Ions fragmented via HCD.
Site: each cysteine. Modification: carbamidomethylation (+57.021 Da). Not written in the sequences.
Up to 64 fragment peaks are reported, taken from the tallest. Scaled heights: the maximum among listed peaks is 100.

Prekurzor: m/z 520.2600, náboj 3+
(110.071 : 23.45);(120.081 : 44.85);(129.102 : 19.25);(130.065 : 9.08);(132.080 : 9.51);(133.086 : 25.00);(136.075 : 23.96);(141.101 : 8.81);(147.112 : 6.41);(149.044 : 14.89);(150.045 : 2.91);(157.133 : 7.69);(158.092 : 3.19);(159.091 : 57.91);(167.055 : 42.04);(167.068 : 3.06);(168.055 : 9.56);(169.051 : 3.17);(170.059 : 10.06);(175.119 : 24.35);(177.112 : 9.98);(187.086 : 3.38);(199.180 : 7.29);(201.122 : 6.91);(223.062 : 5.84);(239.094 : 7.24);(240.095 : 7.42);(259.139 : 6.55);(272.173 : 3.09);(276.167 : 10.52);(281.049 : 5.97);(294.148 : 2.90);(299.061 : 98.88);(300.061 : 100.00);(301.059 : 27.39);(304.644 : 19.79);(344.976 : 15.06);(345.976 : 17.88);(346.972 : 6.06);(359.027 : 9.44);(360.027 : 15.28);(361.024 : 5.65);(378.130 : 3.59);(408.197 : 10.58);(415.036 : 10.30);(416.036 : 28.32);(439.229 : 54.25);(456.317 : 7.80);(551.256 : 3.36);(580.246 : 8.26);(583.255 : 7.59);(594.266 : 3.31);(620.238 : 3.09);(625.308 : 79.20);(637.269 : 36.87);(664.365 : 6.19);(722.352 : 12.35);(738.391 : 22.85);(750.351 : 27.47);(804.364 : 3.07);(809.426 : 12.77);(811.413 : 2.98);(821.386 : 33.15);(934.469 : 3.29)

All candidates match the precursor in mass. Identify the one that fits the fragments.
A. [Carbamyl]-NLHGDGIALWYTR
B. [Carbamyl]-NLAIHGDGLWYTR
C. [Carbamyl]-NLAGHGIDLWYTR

A ([Carbamyl]-NLHGDGIALWYTR). Match counts for b and y ions: 12 for A, 7 for B and 7 for C.

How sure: 90%
Annotated peaks: immonium H at 110.071, immonium Y at 136.075, y1-NH3 at 158.092, immonium W at 159.091, y1 at 175.119, y2-NH3 at 259.139, y2 at 276.167, y4-NH3++ at 304.644, b3 at 408.197, y3 at 439.229, b5 at 580.246, b6-NH3 at 620.238, y4 at 625.308, b6 at 637.269, a7 at 722.352, y5 at 738.391, b7 at 750.351, b8-NH3 at 804.364, y6 at 809.426, b8 at 821.386, b9 at 934.469